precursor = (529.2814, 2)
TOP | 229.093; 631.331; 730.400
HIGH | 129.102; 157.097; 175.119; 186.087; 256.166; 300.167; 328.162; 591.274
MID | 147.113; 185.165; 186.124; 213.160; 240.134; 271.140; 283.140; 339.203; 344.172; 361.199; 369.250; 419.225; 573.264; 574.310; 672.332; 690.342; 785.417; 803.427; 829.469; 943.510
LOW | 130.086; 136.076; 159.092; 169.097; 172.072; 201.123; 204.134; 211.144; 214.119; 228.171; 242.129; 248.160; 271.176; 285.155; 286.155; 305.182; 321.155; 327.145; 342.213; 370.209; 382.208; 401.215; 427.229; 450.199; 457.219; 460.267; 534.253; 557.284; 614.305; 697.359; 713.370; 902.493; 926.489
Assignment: [Carbamyl]-ANVVGNVWR (prob. 99%)
PTMs: carbamylation on the N-terminus | Precursor error: +1.7 ppm | Protein's organism: Homo sapiens | Precursor neutral mass: 1056.548 Da
Peaks accounted for:
y1 175.119
y2 361.199
y3 460.267
y4 574.310
y5 631.331
y6 730.400
y7 829.469
y8 943.510
b2 229.093
b3 328.162
b4 427.229
b7 697.359
y2-NH3 344.172
y4-NH3 557.284
y5-NH3 614.305
y6-NH3 713.370
y8-NH3 926.489
a3 300.167
internal-VG-CO 129.102
internal-VG 157.097
internal-GN 172.072
internal-NV-CO 186.124
internal-NV 214.119
internal-VVG 256.166
internal-VGN 271.140
internal-VW 286.155
internal-NVVG 370.209
internal-GNVW 457.219
immonium W 159.092

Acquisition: The sample analysed here came from Homo sapiens. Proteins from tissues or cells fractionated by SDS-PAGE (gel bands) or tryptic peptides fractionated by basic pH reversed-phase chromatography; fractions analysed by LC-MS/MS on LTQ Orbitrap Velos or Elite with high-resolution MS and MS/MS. Experimental condition: clinical group: histologically normal; time: adult; material: CD4+ T cells; extract: basic reversed-phase peptide fractionation; method: basic reversed-phase fractionation, LTQ Orbitrap Elite; fraction: 11. The proteins were cleaved with trypsin. Method used for fragmentation: HCD.